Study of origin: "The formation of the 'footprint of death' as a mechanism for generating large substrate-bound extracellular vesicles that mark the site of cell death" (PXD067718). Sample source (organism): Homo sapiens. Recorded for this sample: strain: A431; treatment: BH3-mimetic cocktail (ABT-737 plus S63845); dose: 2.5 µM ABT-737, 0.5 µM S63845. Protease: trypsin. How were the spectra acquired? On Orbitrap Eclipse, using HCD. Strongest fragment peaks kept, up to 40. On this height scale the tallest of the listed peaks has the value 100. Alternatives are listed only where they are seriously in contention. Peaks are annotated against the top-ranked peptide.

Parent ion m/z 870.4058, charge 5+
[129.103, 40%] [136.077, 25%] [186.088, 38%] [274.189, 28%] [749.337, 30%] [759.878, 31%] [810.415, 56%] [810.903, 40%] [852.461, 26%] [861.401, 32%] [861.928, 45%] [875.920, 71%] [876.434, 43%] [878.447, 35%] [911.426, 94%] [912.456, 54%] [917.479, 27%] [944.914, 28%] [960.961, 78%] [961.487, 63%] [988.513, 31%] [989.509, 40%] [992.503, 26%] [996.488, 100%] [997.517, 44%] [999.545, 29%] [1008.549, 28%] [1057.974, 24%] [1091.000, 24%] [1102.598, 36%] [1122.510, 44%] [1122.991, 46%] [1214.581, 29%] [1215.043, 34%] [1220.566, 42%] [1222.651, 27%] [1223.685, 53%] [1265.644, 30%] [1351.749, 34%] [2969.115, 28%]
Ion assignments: 136.077 imm. Y, 186.088 b2, 274.189 y2, 759.878 y12^2+, 810.415 y13^2+, 875.920 y14^2+, 911.426 y15^2+, 960.961 y16^2+, 996.488 y17^2+, 1057.974 b18^2+, 1220.566 y9
Likeliest peptide: GQDMETEAHQNKLEEM(+15.99)INELAVAMTAVKHEQEYMEVR
Chance of being right: 0.30
Could also be: GQDM(+15.99)ETEAHQNKLEEMINELAVAMTAVKHEQEYMEVR (0.30)
Precursor neutral mass: 4346.993 Da